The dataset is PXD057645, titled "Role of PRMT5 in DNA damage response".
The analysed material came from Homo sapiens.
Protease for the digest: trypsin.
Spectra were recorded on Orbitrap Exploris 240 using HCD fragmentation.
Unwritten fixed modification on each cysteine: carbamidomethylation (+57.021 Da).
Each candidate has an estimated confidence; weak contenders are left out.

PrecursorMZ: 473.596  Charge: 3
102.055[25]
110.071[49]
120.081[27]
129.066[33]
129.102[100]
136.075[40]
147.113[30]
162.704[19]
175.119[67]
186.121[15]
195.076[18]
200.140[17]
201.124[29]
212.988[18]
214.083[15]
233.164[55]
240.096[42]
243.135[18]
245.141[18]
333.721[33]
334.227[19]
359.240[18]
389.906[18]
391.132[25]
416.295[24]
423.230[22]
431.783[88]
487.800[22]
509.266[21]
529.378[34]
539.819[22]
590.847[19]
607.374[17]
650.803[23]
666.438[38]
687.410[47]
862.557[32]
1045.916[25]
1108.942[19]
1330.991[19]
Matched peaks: y1 +R (175.119), y3 +LK (416.295), y4 +I (529.378), y5 +H (666.438), y5²⁺ (333.721), y7 +PV (862.557), y7²⁺ (431.783), y9²⁺ +SE (539.819), b2 +(pyro)-QQ (240.096), y3-NH3²⁺ (200.140), imm E (102.055), imm H (110.071)
Best candidate: (pyro)-QQTSEPVHILKR
Chance of being right: 99%
Elemental formula: C62H103N19O19
Calculated monoisotopic mass: 1417.7678 Da
Protein match: E3 ubiquitin-protein ligase MYCBP2 (MYCBP2, O75592)
Residues: 1398-1409
Species: Homo sapiens